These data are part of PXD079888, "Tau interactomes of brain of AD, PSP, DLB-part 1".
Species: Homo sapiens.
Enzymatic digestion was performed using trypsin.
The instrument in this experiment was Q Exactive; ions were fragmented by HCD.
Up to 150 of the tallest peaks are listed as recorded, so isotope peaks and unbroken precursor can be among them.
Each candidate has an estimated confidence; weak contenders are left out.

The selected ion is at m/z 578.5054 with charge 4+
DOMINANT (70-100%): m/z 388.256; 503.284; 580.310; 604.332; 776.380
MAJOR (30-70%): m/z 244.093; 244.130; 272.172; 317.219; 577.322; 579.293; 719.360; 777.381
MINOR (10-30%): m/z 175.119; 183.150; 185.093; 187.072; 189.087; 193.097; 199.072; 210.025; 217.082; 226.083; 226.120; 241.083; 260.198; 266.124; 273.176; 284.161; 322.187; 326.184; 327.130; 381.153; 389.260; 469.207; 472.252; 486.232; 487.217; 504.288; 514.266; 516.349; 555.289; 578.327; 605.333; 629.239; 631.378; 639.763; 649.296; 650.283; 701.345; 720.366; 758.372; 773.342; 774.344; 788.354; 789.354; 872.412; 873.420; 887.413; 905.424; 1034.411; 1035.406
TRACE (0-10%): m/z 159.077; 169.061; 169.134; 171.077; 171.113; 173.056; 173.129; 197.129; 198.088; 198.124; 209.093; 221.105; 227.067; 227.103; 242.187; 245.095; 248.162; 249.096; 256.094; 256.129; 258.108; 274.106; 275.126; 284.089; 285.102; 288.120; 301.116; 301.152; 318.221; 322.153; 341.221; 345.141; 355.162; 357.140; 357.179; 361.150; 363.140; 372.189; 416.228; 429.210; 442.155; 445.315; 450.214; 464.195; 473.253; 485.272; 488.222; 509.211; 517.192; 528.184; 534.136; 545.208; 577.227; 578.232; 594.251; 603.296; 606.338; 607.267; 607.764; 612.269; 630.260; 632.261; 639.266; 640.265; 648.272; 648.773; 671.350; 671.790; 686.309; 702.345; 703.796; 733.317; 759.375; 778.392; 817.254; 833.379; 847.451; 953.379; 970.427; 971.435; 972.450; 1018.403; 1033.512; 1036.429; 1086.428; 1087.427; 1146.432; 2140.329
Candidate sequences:
1. KDQGGYTM[Oxidation]HQDQEGDTDAGLK at M+1 0.80
2. something unlisted 0.20
Annotation:
m/z 260.198: y2
m/z 317.219: y3
m/z 388.256: y4
m/z 503.284: y5
m/z 604.332: y6
m/z 719.360: y7
m/z 776.380: y8
m/z 905.424: y9
m/z 244.130: b2
m/z 372.189: b3
m/z 429.210: b4
m/z 486.232: b5
m/z 649.296: b6
m/z 639.266: b11^2
m/z 242.187: y2-18
m/z 485.272: y5-18
m/z 701.345: y7-18
m/z 758.372: y8-18
m/z 887.413: y9-18
m/z 226.120: b2-18
m/z 227.103: b2-17
m/z 355.162: b3-17
m/z 733.317: b7-17
m/z 833.379: b8-64
m/z 509.211: b9-17^2
m/z 630.260: b11-18^2
m/z 159.077: int. EG-28
m/z 169.061: int. EG-18
m/z 171.113: int. GL
m/z 173.056: int. GD
m/z 187.072: int. EG
m/z 189.087: int. DT-28
m/z 199.072: int. DT-18
m/z 217.082: int. DT
m/z 244.093: int. DQ
m/z 256.094: int. GDT-18
m/z 258.108: int. QE
m/z 266.124: int. HQ
m/z 274.106: int. GDT
m/z 285.102: int. M[Oxidation]H
m/z 288.120: int. TDA
m/z 301.116: int. DQG
m/z 345.141: int. TDAG
m/z 357.179: int. DAGL
m/z 381.153: int. HQD
m/z 245.095: int. DQ isotope
m/z 318.221: y3 isotope
m/z 389.260: y4 isotope
m/z 504.288: y5 isotope
m/z 605.333: y6 isotope
m/z 606.338: y6 2nd isotope
m/z 639.763: b11^2 isotope
m/z 640.265: b11^2 2nd isotope
m/z 702.345: y7-18 isotope
m/z 720.366: y7 isotope
m/z 759.375: y8-18 isotope
m/z 777.381: y8 isotope